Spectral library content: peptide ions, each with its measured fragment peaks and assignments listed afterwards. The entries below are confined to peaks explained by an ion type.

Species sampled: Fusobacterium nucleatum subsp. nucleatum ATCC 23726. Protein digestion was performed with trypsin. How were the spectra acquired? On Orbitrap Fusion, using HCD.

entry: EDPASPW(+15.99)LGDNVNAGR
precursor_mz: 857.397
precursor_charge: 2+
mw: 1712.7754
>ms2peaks
	159.093=9% (Imm-W)
	175.119=15% (y1)
	238.119=16% (int(PAS-H2O))
	245.078=10% (b2)
	256.130=38% (int(PAS))
	324.121=17% (b3-H2O)
	342.131=7% (b3)
	417.221=12% (y4)
	516.289=9% (y5)
	550.266=11% (y10-H2O²⁺)
	550.761=11% (y10-NH3²⁺)
	607.802=15% (y11²⁺)
	630.335=41% (y6)
	745.364=12% (y7)
	802.385=61% (y8)
	915.467=45% (y9)
	1099.534=16% (y10-H2O)
	1117.548=21% (y10)
	1196.601=9% (y11-H2O)
	1197.582=12% (y11-NH3)
	1214.594=100% (y11)
	1301.618=18% (y12)
	1372.657=7% (y13)
Match confidence: 0.90

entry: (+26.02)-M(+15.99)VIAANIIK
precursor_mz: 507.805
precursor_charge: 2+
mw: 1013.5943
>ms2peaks
	129.102=35% (y1-H2O)
	130.086=22% (y1-NH3)
	147.112=42% (y1)
	174.057=14% (b1)
	209.129=16% (b2-CH4SO)
	245.132=100% (a2)
	257.125=18% (int(AAN))
	260.198=21% (y2)
	273.128=43% (b2)
	299.171=6% (int(ANI))
	322.213=8% (b3-CH4SO)
	358.213=27% (a3)
	370.209=44% (int(IAAN))
	386.212=15% (b3)
	457.249=16% (b4)
	464.288=6% (b5-CH4SO)
	475.808=19% (parent-CH4SO²⁺)
	528.281=10% (b5)
	558.363=13% (y5)
	578.332=23% (b6-CH4SO)
	629.401=40% (y6)
	642.329=7% (b6)
	691.414=11% (b7-CH4SO)
	742.484=52% (y7)
Match confidence: 0.90

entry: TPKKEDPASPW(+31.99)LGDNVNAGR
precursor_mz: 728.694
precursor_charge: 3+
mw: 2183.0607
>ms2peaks
	169.097=6% (int(PA))
	171.113=7% (a2)
	175.119=7% (y1)
	199.106=6% (b2)
	226.155=6% (int(PK))
	256.130=6% (int(PAS))
	288.135=6% (int(PW(+31.99)-CO))
	303.179=9% (y3)
	316.131=27% (int(PW(+31.99)))
	327.202=5% (b3)
	332.163=4% (int(W(+31.99)L))
	400.191=5% (y4-NH3)
	417.223=13% (y4)
	429.217=8% (int(PW(+31.99)L))
	477.749=6% (b9²⁺)
	517.273=8% (b10-H2O²⁺)
	526.275=8% (b10²⁺)
	606.793=9% (y11-H2O²⁺)
	613.301=4% (y6-NH3)
	615.799=8% (y11²⁺)
	626.303=5% (b11-H2O²⁺)
	630.334=35% (y6)
	681.361=5% (b6-H2O)
	699.370=18% (b6)
	745.363=16% (y7)
	802.384=100% (y8)
	867.448=10% (b8)
	898.434=5% (y9-NH3)
	915.467=91% (y9)
	936.484=13% (b9-H2O)
	954.489=34% (b9)
	1115.526=9% (y10-H2O)
	1133.529=10% (y10)
	1230.594=11% (y11)
Match confidence: 0.90